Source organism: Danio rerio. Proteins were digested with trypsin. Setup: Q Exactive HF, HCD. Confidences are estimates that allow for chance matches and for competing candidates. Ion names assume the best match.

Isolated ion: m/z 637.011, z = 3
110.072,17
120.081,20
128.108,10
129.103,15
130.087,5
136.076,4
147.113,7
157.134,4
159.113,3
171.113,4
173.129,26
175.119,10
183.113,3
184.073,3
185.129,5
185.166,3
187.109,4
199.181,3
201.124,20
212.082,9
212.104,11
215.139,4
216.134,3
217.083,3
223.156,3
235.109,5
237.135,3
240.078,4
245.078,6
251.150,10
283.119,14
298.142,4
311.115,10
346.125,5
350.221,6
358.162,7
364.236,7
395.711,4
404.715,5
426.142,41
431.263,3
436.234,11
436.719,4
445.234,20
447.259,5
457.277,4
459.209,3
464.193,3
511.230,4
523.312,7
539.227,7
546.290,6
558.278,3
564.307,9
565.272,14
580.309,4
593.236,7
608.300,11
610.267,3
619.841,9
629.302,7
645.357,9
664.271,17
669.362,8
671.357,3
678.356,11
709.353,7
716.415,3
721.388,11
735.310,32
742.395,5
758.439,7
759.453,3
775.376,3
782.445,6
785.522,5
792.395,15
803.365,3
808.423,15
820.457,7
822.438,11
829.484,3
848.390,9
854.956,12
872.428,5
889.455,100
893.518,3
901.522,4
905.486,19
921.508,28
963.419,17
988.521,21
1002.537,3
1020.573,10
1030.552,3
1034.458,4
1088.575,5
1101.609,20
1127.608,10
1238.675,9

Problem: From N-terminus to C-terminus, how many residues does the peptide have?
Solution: Number of residues: 16.

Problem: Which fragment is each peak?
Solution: 175.119 = y1 +R; 436.234 = y3 +NF; 565.272 = y4 +E; 678.356 = y5 +I; 792.395 = y6 +N; 889.455 = y7 +P; 445.234 = y7^2+; 988.521 = y8 +V; 1101.609 = y9 +L; 1238.675 = y10 +H; 619.841 = y10^2+; 854.956 = y14^2+; 905.486 = y15^2+ +T; 201.124 = b2 +VT; 558.278 = b5 +DEI; 671.357 = b6 +L; 808.423 = b7 +H; 404.715 = b7^2+; 921.508 = b8 +L; 1020.573 = b9 +V; 775.376 = y6-NH3; 872.428 = y7-NH3; 436.719 = y7-NH3^2+; 183.113 = b2-H2O; 298.142 = b3-H2O; 395.711 = b7-H2O^2+; 173.129 = a2; 212.104 = int. PN; 217.083 = int. TD; 223.156 = int. LH-CO; 245.078 = int. DE; 251.150 = int. LH; 346.125 = int. TDE; 350.221 = int. HLV; 358.162 = int. DEI; 364.236 = int. ILH; 459.209 = int. TDEI; 110.072 = immonium H; 120.081 = immonium F

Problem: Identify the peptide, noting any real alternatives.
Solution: VTDEILHLVPNIENFR - almost certain, 99%

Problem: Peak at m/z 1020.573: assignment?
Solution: mz=1020.573; ion=b9; description=the first 9 residues (VTDEILHLV), charge 1+